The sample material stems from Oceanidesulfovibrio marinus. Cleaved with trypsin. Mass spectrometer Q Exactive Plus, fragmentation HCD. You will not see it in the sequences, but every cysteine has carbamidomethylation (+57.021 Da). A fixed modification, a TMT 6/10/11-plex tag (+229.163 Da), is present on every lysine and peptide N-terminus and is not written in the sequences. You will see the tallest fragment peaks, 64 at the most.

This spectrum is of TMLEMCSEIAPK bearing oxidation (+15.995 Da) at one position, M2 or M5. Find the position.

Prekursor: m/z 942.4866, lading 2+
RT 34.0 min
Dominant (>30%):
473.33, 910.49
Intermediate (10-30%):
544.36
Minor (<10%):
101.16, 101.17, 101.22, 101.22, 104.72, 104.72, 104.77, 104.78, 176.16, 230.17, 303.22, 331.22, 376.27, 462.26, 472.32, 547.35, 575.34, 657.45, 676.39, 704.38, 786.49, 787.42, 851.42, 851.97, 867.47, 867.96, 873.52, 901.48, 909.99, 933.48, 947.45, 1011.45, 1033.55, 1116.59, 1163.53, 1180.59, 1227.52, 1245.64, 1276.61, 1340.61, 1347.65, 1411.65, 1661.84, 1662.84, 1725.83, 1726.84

Fits M5, not M2: b2 at 462.26, b3 at 575.34 and b4 at 704.38. Localized to M5: TMLEM(+15.99)CSEIAPK.

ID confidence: 0.99
Interpreted peaks:
whole tag: 230.17
a1: 303.22
b1: 331.22
y1: 376.27
b2: 462.26
y2: 473.33
y3: 544.36
a3: 547.35
b3: 575.34
y4: 657.45
a4: 676.39
b4: 704.38
y5: 786.49
b5-CH4SO: 787.42
b5: 851.42
y6: 873.52
precursor-CH4SO^2: 910.49
precursor-H2O^2: 933.48
b6-CH4SO: 947.45
b6: 1011.45
y7: 1033.55
y8-CH4SO: 1116.59
b8-CH4SO: 1163.53
y8: 1180.59
b8: 1227.52
y9-CH4SO: 1245.64
b9-CH4SO: 1276.61
b9: 1340.61
b10-CH4SO: 1347.65
b10: 1411.65